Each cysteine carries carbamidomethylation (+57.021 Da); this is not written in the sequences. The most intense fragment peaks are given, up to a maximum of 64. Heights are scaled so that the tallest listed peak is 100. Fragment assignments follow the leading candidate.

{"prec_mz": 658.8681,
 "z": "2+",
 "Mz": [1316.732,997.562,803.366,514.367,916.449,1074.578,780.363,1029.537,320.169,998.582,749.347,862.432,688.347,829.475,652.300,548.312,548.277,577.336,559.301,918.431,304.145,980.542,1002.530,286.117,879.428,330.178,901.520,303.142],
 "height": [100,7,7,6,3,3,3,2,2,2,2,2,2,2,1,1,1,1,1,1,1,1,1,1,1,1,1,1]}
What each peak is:
514.367,y4
829.475,y7
997.562,y9
577.336,y10^2+
320.169,b2
559.301,b5
688.347,b6
803.366,b7
916.449,b8
1029.537,b9
980.542,y9-17
303.142,b2-17
1316.732,precursor
Putative peptide: YRPAAEDILLR
Est. probability: 0.99
PTMs: none | Elemental formula: C59H97N17O17 | Theoretical neutral mass: 1315.7248 Da | Precursor mass error: -2.4 ppm | Intensity explained: 85% | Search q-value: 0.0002 | From protein: Dynein regulatory complex protein 8 (Efcab2, Q9CQ46) | Protein positions: 91-101 | Protein's organism: Mus musculus | Residues whose order the peaks leave open: P3-A4, L10-R11

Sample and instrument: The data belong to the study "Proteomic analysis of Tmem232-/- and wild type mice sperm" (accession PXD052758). Biological source: Mus musculus. Experimental condition: material: sperm from caudal epididymis; time: 8 weeks old; multiplexed genotypes: Tmem232 knockout and wild type. Proteins were digested with trypsin. MS/MS acquired on timsTOF Pro. Fragment peaks have been charge-reduced to 1+ wherever their charge could be determined.